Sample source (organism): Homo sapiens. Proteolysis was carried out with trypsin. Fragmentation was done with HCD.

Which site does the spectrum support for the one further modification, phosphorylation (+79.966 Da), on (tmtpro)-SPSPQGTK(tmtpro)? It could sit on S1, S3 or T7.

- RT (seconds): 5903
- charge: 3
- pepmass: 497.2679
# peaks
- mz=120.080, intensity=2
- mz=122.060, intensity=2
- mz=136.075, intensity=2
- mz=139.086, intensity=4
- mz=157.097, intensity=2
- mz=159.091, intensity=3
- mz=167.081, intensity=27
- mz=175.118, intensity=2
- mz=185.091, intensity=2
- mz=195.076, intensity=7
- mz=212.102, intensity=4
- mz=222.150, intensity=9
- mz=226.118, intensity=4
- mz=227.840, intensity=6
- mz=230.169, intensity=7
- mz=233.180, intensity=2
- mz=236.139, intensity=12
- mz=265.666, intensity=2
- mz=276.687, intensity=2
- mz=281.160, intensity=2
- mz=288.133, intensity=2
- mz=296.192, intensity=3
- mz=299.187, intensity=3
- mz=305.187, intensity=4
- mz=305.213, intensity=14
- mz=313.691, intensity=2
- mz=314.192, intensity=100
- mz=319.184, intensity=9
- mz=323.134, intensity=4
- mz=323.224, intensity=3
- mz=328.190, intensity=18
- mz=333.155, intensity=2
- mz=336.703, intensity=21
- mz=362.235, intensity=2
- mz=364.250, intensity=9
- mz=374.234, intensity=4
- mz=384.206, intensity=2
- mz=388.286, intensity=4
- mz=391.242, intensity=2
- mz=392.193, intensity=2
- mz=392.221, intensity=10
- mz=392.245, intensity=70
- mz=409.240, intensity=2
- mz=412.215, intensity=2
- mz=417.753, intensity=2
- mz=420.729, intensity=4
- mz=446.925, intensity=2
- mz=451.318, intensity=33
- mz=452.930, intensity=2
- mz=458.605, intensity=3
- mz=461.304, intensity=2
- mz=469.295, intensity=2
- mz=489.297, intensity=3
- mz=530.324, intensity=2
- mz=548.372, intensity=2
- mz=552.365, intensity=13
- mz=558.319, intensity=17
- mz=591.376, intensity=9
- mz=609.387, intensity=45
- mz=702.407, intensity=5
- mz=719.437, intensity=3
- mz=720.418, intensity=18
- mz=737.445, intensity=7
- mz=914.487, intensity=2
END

ion(s): b1 at 392.245 and b2 at 489.297 | fits: S3 | does not fit: S1. S3, not T7, is consistent with y2 at 552.365, y3 at 609.387 and y4 at 737.445. (tmtpro)-SPS(ph)PQGTK(tmtpro), modified at S3.

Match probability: 0.99
Explained peaks:
392.245: b1
609.387: y3
451.318: y1
720.418: y4-NH3
558.319: b3-H3PO4
305.213: cleaved tag
552.365: y2
591.376: y3-H2O
364.250: a1
737.445: y4
226.118: int(PQ)
719.437: y4-H2O
296.192: y3-H2O++
489.297: b2
417.753: y5++
276.687: y2++
461.304: a2
409.240: y5-NH3++